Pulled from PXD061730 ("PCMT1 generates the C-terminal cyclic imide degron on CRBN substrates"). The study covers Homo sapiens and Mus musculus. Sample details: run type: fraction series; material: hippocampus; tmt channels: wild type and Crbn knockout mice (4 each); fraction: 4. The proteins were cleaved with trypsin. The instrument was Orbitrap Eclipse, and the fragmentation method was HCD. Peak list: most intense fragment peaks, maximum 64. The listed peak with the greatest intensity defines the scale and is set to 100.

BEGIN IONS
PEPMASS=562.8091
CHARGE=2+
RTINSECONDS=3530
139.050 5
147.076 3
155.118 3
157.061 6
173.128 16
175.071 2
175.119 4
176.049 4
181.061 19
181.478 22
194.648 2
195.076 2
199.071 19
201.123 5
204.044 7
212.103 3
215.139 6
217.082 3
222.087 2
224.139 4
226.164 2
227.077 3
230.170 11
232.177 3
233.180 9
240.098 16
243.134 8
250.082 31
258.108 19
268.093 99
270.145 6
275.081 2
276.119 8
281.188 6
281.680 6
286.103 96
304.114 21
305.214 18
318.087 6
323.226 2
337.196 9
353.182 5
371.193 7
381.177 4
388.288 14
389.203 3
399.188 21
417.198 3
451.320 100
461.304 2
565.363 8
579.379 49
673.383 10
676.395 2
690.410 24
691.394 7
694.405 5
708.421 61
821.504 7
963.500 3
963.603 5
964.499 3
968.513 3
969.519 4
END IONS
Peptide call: (ac)-SSSIEQK(tmtpro) (prob. 99%)
Molecular formula: C41[13C]7H82N10[15N]2O18 | Error: -0.8 ppm | Explained intensity: 62% | Bond coverage: 5 of 6 | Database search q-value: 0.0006 | From protein: PHD finger protein 6 (Phf6, Q9D4J7) | Location: 2-8 | Taxon: Mus musculus | Measured neutral mass: 1123.604 Da
Fragment assignments:
- 147.08: internal-SS-CO
- 157.06: internal-SS-H2O
- 173.13: internal-SI-CO
- 175.07: internal-SS
- 199.07: b2-H2O
- 201.12: internal-SI
- 215.14: internal-IE-CO
- 217.08: b2
- 240.10: internal-EQ-H2O
- 243.13: internal-IE
- 258.11: internal-EQ
- 276.12: a3
- 286.10: b3-H2O
- 304.11: b3
- 305.21: intact tag
- 353.18: internal-IEQ-H2O
- 371.19: internal-IEQ
- 389.20: a4
- 399.19: b4-H2O
- 417.20: b4
- 451.32: y1
- 579.38: y2
- 690.41: y3-H2O
- 691.39: y3-NH3
- 708.42: y3
- 821.50: y4